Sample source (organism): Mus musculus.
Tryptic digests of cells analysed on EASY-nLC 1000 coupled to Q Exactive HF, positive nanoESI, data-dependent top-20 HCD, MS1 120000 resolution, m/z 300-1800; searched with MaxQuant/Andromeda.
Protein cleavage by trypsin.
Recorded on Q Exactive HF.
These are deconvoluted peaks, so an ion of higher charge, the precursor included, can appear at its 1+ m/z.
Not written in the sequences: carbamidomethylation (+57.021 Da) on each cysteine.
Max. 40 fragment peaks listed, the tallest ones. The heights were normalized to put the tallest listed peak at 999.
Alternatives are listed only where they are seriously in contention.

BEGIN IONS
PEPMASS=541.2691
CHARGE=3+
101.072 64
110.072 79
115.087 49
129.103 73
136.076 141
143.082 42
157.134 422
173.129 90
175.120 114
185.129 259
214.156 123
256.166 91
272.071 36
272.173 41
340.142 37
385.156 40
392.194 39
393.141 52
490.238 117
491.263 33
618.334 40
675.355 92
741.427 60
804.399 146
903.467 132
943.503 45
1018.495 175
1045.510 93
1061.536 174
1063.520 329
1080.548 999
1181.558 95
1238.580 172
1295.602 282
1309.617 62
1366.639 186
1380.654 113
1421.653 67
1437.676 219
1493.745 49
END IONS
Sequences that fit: no confident match